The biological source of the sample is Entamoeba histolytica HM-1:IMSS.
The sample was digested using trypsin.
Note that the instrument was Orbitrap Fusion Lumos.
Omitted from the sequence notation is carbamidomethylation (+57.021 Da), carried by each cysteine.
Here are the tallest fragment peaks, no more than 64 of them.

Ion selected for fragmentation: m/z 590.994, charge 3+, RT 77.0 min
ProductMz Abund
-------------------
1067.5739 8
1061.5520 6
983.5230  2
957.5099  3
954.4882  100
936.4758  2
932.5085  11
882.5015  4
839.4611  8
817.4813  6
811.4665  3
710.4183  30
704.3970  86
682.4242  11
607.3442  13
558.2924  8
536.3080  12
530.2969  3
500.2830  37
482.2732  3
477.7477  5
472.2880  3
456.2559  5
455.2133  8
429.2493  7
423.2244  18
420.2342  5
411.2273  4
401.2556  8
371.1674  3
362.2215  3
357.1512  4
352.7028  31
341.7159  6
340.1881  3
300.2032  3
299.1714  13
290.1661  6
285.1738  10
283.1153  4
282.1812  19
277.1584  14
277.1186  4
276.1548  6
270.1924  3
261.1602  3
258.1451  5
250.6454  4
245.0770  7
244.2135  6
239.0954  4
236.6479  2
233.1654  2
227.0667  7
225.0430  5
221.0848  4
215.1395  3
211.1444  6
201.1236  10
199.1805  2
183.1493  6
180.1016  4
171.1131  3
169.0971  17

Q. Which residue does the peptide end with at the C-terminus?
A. Lysine (K)

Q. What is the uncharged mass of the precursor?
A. Take the m/z, subtract 1.00728, multiply what remains by 3, and you get 1769.960 Da.

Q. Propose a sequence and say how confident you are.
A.
* IRETPLEDLPALFEK - 99%

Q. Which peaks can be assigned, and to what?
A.
169.10  int PA
183.15  int PL-CO
211.14  int PL
227.07  int ED-H2O
233.17  int LF-CO
245.08  int ED
250.65  b4(2+)
258.15  y2-H2O
261.16  int LF
270.19  b2
276.15  y2
277.12  int FE
282.18  int LPA
290.17  b5-H2O(2+)
299.17  b5(2+)
340.19  int PLE
352.70  y6(2+)
411.23  b7-H2O(2+)
420.23  b7(2+)
423.22  y3
429.25  int PALF
455.21  int PLED
472.29  a4
477.75  b8(2+)
482.27  b4-H2O
500.28  b4
536.31  y4
558.29  int PALFE
607.34  y5
682.42  a6
704.40  y6
710.42  b6
811.47  a7
817.48  y7
839.46  b7
932.51  y8
936.48  b8-H2O
954.49  b8
1061.55  y9
1067.57  b9

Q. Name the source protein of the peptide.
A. Filopodin, putative (EHI_167130, C4LYB3), residues 1043 to 1057.